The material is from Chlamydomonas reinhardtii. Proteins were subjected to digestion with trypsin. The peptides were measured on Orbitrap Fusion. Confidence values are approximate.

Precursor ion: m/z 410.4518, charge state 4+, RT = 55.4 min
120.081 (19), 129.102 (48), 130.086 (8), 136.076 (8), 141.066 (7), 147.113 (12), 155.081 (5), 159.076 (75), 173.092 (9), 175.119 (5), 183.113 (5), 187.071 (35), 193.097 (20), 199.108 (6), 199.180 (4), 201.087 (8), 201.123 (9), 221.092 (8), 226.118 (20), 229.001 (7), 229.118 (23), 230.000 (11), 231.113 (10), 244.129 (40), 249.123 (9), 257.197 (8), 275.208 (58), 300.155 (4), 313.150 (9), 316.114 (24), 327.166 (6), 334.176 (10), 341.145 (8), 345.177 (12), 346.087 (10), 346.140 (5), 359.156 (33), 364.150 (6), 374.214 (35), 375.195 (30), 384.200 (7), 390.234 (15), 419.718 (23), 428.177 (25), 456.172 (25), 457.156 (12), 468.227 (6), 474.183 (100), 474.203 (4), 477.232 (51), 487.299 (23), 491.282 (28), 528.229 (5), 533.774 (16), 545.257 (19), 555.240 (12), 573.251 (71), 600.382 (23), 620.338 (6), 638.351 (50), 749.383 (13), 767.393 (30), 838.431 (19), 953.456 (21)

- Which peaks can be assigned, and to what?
  147.113 (y1), 275.208 (y2), 390.234 (y3), 491.282 (y4), 638.351 (y5), 767.393 (y6), 384.200 (y6(2+)), 838.431 (y7), 419.718 (y7(2+)), 953.456 (y8), 477.232 (y8(2+)), 533.774 (y9(2+)), 244.129 (b2), 359.156 (b3), 474.183 (b4), 573.251 (b5), 129.102 (y1-18), 130.086 (y1-17), 257.197 (y2-18), 620.338 (y5-18), 749.383 (y6-18), 375.195 (y6-18(2+)), 468.227 (y8-18(2+)), 226.118 (b2-18), 341.145 (b3-18), 456.172 (b4-18), 457.156 (b4-17), 555.240 (b5-18), 545.257 (a5), 159.076 (DA-28 internal), 173.092 (AE-28 internal), 187.071 (DA internal), 201.087 (AE internal), 201.123 (ID-28 internal), 229.118 (ID internal), 231.113 (FT-18 internal), 249.123 (FT internal), 300.155 (IDA internal), 316.114 (DAE internal), 327.166 (TDK-18 internal), 345.177 (TDK internal), 346.087 (DDD internal), 346.140 (FTD-18 internal), 364.150 (FTD internal), 120.081 (imm. F)

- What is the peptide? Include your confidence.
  {"KDDDVIDAEFTDKK": "99%"}

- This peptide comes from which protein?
  Uncharacterized protein (CHLRE_06g250100v5, A8HYV3), residues 666 to 679; number of other genes with the same peptide: 1.

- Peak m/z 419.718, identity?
  The signal at m/z 419.718 is annotated y7(2+): the last 7 residues (AEFTDKK), charge 2+.

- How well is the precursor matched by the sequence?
  The calculated m/z is 410.4519, so the error is -0.2 ppm.